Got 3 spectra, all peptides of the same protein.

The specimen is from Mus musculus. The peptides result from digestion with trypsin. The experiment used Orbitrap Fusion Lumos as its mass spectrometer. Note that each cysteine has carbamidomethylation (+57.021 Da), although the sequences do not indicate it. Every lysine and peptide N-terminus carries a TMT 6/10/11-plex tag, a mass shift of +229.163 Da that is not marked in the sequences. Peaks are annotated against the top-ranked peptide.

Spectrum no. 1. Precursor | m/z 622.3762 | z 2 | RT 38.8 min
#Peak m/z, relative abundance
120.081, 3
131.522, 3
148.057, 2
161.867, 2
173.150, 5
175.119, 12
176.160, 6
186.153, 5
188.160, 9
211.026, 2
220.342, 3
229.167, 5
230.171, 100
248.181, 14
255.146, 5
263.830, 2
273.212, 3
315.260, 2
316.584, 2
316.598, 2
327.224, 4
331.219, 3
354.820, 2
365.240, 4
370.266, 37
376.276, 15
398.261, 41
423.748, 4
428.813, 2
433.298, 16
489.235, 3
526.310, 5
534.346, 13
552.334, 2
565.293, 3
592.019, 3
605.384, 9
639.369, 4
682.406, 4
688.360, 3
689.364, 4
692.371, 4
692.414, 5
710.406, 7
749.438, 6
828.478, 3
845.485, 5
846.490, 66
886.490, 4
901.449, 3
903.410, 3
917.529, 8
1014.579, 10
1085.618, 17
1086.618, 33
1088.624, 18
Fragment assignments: 230.171 is whole tag | 846.490 is y7 | 398.261 is b2 | 370.266 is a2 | 433.298 is y2 | 376.276 is y1 | 534.346 is y3 | 605.384 is y4 | 917.529 is y8 | 710.406 is b6 | 749.438 is y6 | 692.414 is y5 | 639.369 is b5 | 327.224 is b1 | 682.406 is a6 | 423.748 is y7^2 | 828.478 is y7-H2O | 552.334 is b4
Peptide candidates:
1. PAPGSATGK | confident, 99%

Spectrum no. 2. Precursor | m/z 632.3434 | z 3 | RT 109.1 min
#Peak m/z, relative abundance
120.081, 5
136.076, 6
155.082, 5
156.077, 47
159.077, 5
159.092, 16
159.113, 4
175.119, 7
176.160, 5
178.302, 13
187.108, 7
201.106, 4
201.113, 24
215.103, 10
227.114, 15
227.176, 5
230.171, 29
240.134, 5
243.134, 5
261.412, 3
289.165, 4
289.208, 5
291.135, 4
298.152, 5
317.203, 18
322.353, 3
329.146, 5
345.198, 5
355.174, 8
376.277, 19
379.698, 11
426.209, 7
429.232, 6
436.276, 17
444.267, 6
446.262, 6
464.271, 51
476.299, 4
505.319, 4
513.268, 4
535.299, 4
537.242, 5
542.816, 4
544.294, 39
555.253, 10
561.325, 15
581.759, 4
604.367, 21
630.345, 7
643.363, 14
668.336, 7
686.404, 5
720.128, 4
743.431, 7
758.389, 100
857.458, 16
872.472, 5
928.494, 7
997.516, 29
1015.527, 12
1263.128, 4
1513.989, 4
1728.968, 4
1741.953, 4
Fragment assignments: 758.389 is b5 | 156.077 is y1 | 544.294 is b3 | 230.171 is whole tag | 997.516 is b8-H2O | 857.458 is b6 | 227.114 is y2 | 643.363 is b4 | 1015.527 is b8 | 215.103 is int(VD) | 555.253 is y6 | 355.174 is y4 | 668.336 is y7 | 426.209 is y5 | 928.494 is b7 | 187.108 is int(SV) | 298.152 is y3 | 227.176 is int(LL) | 329.146 is int(EAGA) | 243.134 is int(LE) | 537.242 is y6-H2O | 159.077 is int(AS) | 159.113 is int(SV-CO)
Peptide candidates:
1. EGQVDVASVLLEAGAAH | confident, 99%

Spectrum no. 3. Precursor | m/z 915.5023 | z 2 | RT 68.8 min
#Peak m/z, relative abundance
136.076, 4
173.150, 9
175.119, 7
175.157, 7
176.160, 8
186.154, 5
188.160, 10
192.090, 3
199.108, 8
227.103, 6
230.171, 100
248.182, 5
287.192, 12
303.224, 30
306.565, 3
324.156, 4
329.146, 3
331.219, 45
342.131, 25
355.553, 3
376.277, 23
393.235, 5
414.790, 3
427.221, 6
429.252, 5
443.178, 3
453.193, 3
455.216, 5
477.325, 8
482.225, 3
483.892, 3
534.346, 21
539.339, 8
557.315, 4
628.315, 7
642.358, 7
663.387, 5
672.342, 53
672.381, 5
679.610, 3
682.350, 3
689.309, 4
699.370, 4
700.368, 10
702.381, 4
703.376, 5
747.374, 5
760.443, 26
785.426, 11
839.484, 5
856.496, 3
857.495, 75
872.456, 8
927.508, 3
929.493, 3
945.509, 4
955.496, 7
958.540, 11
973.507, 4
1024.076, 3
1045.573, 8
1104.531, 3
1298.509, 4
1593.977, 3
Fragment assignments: 230.171 is whole tag | 857.495 is y6 | 672.342 is b4 | 331.219 is b1 | 303.224 is a1 | 760.443 is y5 | 342.131 is int(PED) | 376.277 is y1 | 534.346 is y3 | 785.426 is b5 | 958.540 is y7 | 199.108 is int(TP) | 477.325 is y2 | 1045.573 is y8 | 872.456 is b6 | 955.496 is b7-H2O | 227.103 is int(PE) | 429.252 is y6^2 | 455.216 is int(PEDI) | 663.387 is y4 | 839.484 is y6-H2O | 324.156 is int(PPE) | 557.315 is b3 | 973.507 is b7 | 945.509 is a7 | 482.225 is int(PPEGT)
Peptide candidates:
1. TPEDISTPPEGTK | confident, 99%

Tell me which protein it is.
Ankyrin-2 (Ank2, Q8C8R3).